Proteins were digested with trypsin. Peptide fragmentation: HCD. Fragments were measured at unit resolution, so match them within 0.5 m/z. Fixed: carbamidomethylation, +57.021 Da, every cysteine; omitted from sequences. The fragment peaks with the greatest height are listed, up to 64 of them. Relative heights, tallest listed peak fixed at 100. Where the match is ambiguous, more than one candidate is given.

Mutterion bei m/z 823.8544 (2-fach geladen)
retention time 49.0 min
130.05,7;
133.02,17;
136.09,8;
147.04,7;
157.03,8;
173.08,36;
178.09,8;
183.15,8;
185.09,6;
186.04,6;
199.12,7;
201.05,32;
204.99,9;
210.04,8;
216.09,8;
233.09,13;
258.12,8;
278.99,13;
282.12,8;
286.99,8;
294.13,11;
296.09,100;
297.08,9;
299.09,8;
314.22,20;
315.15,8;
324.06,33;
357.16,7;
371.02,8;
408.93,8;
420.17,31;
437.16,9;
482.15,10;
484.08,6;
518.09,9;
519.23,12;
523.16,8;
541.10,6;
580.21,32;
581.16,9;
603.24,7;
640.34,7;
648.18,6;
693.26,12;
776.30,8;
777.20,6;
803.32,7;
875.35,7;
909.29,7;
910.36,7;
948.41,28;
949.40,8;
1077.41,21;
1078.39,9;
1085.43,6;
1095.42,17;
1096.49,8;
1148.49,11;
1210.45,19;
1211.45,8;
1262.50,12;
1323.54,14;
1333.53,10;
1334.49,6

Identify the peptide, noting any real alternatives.
  CYIDGSEEIGNDFK [0.99]

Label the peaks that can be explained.
a2: 296.09
b2: 324.06
y5: 580.21
y10-H2O: 1077.41
y11: 1210.45
a1: 133.02
y10: 1095.42
y12: 1323.54
y6: 693.26
y2: 294.13
b3: 437.16
y10 13C: 1096.49
imm. Y: 136.09
y4: 523.16
y11 13C: 1211.45
y1-NH3: 130.05
y1: 147.04